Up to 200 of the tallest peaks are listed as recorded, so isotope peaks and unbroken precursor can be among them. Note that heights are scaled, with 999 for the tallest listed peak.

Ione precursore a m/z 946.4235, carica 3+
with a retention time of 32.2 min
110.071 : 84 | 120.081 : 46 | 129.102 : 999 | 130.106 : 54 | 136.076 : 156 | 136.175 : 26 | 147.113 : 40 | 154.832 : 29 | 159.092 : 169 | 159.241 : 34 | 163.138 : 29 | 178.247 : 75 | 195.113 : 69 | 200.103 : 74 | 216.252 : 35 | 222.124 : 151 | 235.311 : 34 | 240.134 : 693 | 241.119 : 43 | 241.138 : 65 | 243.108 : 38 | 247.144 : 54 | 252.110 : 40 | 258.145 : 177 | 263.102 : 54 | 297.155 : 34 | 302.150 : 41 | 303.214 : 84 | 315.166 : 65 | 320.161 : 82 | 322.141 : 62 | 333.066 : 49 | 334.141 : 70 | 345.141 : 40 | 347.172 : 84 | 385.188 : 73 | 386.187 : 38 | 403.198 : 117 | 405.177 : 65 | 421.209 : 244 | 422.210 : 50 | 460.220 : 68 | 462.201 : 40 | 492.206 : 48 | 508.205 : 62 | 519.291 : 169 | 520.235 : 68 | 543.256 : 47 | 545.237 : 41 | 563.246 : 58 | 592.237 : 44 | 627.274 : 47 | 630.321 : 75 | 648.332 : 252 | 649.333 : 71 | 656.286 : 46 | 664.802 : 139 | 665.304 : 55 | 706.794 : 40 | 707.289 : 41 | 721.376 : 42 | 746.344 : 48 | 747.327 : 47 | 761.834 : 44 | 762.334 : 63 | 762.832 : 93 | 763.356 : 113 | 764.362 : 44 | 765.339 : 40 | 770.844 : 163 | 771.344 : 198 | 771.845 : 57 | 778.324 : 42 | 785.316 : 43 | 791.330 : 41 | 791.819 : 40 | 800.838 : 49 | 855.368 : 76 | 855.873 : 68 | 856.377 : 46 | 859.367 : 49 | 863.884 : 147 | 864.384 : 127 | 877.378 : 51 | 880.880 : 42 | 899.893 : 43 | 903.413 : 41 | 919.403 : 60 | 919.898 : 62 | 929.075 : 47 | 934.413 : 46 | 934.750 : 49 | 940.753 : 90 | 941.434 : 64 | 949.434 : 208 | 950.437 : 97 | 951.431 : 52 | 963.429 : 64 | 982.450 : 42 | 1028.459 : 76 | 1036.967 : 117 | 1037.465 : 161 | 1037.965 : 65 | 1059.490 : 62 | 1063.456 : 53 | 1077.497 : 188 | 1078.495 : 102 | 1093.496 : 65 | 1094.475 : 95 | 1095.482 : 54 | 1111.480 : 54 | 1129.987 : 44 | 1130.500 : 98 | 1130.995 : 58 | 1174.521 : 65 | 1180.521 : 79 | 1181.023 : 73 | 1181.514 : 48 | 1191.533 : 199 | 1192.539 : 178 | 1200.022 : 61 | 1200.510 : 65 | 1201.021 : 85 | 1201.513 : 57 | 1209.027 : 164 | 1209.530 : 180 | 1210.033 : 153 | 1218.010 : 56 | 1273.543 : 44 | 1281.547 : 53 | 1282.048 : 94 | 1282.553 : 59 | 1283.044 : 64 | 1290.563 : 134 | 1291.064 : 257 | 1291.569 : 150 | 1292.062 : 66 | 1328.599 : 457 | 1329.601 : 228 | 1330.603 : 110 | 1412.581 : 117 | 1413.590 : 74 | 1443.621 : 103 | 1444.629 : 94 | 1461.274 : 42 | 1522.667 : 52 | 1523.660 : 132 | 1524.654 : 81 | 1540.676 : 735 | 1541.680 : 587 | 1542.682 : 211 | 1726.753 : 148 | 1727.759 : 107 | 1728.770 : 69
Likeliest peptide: EKYGTADFAQWPDHNQWDESERK [firm, 99%]
Share of listed intensity explained: 81%
Labelled peaks:
- y1, 147.113
- y2, 303.214
- y4, 519.291
- y5, 648.332
- y6, 763.356
- y7, 949.434
- y8, 1077.497
- y9, 1191.533
- y10, 1328.599
- y10++, 664.802
- y11, 1443.621
- y12, 1540.676
- y12++, 770.844
- y13, 1726.753
- y13++, 863.884
- y15++, 963.429
- y16++, 1036.967
- y17++, 1094.475
- y18++, 1129.987
- y19++, 1180.521
- y20++, 1209.027
- y21++, 1290.563
- y22+++, 903.413
- b2, 258.145
- b3, 421.209
- b7, 765.339
- b15++, 880.880
- y1-H2O, 129.102
- y5-H2O, 630.321
- y8-H2O, 1059.490
- y9-NH3, 1174.521
- y10-NH3++, 656.286
- y12-H2O, 1522.667
- y12-NH3, 1523.660
- y12-H2O++, 761.834
- y12-NH3++, 762.334
- y13-NH3++, 855.368
- y14-NH3++, 919.403
- y16-NH3++, 1028.459
- y20-H2O++, 1200.022
- y21-H2O++, 1281.547
- y21-NH3++, 1282.048
- b2-H2O, 240.134
- b2-NH3, 241.119
- b3-H2O, 403.198
- b4-H2O, 460.220
- b7-H2O, 747.327
- b10-H2O, 1093.496
- precursor-NH3+++, 940.753
- AQ internal, 200.103
- NQ internal, 243.108
- HN internal, 252.110
- DF internal, 263.102
- YGT internal, 322.141
- ADF internal, 334.141
- GTAD internal, 345.141
- FAQ internal, 347.172
- ADFA internal, 405.177
- DFAQ internal, 462.201
- PDHNQW internal, 778.324
- H immonium, 110.071
- F immonium, 120.081
- Y immonium, 136.076
- W immonium, 159.092
- y1-H2O M+1, 130.106
- b2-H2O M+1, 241.138
- b3 M+1, 422.210
- y5 M+1, 649.333
- y10++ M+1, 665.304
- y12-NH3++ M+1, 762.832
- y6 M+1, 764.362
- y12++ M+1, 771.344
- y12++ M+2, 771.845
- y13-NH3++ M+1, 855.873
- y13-NH3++ M+2, 856.377
- y13++ M+1, 864.384
- y14-NH3++ M+1, 919.898
- y7 M+1, 950.437
- y16++ M+1, 1037.465
- y16++ M+2, 1037.965
- y8 M+1, 1078.495
- y19++ M+1, 1181.023
- y9 M+1, 1192.539
- y20++ M+1, 1209.530
- y20++ M+2, 1210.033
- y21-NH3++ M+1, 1282.553
- y21-NH3++ M+2, 1283.044
- y21++ M+1, 1291.064
- y21++ M+2, 1291.569
- y21++ M+3, 1292.062
- y10 M+1, 1329.601
- y10 M+2, 1330.603
- y11 M+1, 1444.629
- y12-NH3 M+1, 1524.654
- y12 M+1, 1541.680
- y12 M+2, 1542.682
- y13 M+1, 1727.759
- y13 M+2, 1728.770

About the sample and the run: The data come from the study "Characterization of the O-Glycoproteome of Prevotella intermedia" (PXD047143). Taxon: Prevotella intermedia ATCC 25611 = DSM 20706. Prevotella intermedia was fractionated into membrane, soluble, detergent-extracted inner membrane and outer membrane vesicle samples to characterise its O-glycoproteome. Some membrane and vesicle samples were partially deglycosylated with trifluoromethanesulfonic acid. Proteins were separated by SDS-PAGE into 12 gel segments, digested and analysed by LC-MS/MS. Sample conditions: strain: ATCC 25611. The digestion used trypsin. Instrument of acquisition: Orbitrap Fusion Lumos.